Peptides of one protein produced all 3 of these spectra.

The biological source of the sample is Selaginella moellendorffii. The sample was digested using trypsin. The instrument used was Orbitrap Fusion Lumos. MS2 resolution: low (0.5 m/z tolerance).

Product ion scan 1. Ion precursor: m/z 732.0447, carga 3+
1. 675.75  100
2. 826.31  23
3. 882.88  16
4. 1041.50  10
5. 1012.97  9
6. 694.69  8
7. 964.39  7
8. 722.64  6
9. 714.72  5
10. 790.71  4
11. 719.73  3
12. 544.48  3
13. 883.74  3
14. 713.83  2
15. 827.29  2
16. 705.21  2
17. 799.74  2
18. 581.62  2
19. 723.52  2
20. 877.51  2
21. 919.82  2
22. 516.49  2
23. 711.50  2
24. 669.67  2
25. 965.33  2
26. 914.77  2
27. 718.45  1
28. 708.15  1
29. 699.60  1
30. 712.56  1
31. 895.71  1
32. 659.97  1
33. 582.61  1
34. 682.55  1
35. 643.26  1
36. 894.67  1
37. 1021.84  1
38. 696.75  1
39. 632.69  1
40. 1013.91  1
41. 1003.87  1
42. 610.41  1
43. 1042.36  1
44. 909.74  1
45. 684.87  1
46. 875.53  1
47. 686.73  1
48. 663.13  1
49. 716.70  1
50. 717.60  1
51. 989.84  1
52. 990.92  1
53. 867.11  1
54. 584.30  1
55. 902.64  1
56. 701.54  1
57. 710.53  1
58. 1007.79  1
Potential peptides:
  LGPYIADTVYLINQAYHDK (99%)
Peak identities: 790.71 = y13^2, 826.31 = y14^2, 882.88 = y15^2, 964.39 = y16^2, 1012.97 = y17^2, 675.75 = y17^3, 1041.50 = y18^2, 694.69 = y18^3, 544.48 = b5

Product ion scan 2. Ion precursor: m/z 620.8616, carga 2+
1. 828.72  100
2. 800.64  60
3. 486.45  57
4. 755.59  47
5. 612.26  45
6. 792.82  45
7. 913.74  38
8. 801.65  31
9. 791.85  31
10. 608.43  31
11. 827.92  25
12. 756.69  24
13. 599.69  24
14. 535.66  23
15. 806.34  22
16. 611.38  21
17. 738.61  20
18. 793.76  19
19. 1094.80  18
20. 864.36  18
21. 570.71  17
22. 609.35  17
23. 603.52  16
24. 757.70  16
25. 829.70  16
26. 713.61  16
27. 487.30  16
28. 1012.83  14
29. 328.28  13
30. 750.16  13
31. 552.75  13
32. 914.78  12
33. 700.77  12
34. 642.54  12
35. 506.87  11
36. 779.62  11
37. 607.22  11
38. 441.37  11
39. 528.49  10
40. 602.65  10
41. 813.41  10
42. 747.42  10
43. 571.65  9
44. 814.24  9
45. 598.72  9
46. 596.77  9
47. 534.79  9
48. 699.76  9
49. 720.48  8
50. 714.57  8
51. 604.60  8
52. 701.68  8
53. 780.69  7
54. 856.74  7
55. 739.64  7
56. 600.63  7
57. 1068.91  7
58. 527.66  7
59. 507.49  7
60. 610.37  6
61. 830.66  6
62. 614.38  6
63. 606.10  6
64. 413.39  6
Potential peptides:
  LDVLSNLPEIK (99%)
Peak identities: 486.45 = y4, 713.61 = y6, 800.64 = y7, 913.74 = y8, 1012.83 = y9, 328.28 = b3, 441.37 = b4, 528.49 = b5, 642.54 = b6, 755.59 = b7, 1094.80 = b10, 738.61 = b7-17, 413.39 = a4, 612.26 = prec-18^2, 487.30 = y4 iso1, 714.57 = y6 iso1, 739.64 = b7-17 iso1, 756.69 = b7 iso1, 801.65 = y7 iso1, 914.78 = y8 iso1

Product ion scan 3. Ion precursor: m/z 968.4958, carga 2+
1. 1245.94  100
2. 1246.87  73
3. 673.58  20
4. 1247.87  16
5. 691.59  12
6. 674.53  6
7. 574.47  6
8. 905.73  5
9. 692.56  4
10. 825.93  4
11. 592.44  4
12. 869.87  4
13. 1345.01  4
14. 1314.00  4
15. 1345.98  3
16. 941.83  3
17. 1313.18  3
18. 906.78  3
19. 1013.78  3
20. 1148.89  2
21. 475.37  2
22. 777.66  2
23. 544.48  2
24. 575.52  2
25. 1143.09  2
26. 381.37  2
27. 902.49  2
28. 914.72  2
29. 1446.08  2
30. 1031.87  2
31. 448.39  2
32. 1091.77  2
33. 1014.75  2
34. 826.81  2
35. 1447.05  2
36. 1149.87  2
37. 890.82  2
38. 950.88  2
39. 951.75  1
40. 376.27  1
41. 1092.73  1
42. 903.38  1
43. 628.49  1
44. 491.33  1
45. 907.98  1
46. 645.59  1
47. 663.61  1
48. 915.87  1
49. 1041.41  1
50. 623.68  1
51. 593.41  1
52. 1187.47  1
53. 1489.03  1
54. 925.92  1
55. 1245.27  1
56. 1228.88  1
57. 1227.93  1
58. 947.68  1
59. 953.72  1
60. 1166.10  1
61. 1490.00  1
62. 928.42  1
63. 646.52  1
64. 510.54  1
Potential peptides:
  VVYETVPGWQTDISSVR (99%)
Peak identities: 777.66 = y7, 905.73 = y8, 1148.89 = y10, 1245.94 = y11, 1345.01 = y12, 869.87 = y15^2, 592.44 = b5, 691.59 = b6, 544.48 = y5-17, 574.47 = b5-18, 673.58 = b6-18, 1013.78 = b9-18, 575.52 = b5-18 iso1, 593.41 = b5 iso1, 674.53 = b6-18 iso1, 692.56 = b6 iso1, 906.78 = y8 iso1, 1014.75 = b9-18 iso1, 1149.87 = y10 iso1, 1246.87 = y11 iso1, 1345.98 = y12 iso1

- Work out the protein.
  Adenylosuccinate synthetase, chloroplastic (PURA, D8RGZ6).

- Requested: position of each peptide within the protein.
  LGPYIADTVYLINQAYHDK (259-277), LDVLSNLPEIK (394-404), VVYETVPGWQTDISSVR (432-448).

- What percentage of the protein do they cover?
  The peptides cover 47 of the 488 residues, i.e. 10%.